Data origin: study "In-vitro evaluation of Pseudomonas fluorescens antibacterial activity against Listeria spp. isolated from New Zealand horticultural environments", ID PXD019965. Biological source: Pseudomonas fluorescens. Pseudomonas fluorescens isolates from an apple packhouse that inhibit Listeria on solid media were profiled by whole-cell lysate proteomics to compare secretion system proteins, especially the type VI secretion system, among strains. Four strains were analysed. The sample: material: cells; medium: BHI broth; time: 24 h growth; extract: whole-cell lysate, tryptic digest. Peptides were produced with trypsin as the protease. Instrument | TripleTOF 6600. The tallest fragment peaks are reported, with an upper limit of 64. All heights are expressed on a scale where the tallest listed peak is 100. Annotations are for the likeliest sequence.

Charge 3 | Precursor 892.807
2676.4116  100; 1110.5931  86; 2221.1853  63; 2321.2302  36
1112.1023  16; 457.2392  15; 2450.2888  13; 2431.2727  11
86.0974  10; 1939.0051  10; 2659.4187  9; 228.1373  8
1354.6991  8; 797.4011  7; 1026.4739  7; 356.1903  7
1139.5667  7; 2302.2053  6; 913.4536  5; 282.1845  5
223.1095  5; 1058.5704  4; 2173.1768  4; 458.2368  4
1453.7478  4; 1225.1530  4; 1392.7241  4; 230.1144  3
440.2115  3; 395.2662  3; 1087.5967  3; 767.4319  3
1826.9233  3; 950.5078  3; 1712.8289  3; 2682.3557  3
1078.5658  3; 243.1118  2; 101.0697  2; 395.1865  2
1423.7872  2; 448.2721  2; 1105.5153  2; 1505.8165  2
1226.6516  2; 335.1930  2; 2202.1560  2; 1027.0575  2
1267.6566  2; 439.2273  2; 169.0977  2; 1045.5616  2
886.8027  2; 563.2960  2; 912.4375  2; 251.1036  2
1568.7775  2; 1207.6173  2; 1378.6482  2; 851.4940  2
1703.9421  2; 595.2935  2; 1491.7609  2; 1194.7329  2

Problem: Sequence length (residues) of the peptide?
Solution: Its length is 25 residues.

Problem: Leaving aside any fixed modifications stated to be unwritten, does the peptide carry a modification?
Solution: No reportable modification.

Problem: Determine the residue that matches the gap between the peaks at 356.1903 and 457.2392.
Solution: With a residue mass of 101.0477, threonine (T) matches the gap of 101.0489.

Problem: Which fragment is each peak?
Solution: immonium L/I (86.0974) | immonium Q (101.0697) | internal-PA (169.0977) | b2+ (228.1373) | internal-QT (230.1144) | y3+ (335.1930) | b3+ (356.1903) | internal-PALL (395.2662) | b4-H2O+ (439.2273) | b4-NH3+ (440.2115) | y4+ (448.2721) | b4+ (457.2392) | y5+ (563.2960) | y7+ (797.4011) | b8+ (851.4940) | parent-H2O+++ (886.8027) | y8+ (912.4375) | y17++ (913.4536) | y9+ (1026.4739) | y21++ (1110.5931) | y10+ (1139.5667) | y23++ (1225.1530) | y11+ (1267.6566) | y12+ (1354.6991) | b14-NH3+ (1392.7241) | y13+ (1453.7478) | y14+ (1568.7775) | y16+ (1712.8289) | y18+ (1939.0051) | y21-H2O+ (2202.1560) | y22+ (2321.2302) | y23-H2O+ (2431.2727) | parent+ (2676.4116)

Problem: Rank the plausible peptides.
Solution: LNQTPALLLSGDVSKINDSFDITSK
How sure: 0.99

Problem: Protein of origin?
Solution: Outer-membrane lipoprotein carrier protein (lolA, C3JY57), residues 108 to 132.

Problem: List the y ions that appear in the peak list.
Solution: y3, y4, y5, y7, y8, y9, y10, y11, y12, y13, y14, y16, y17, y18, y21, y22 and y23.

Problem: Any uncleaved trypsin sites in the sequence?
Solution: n = 1; after K15.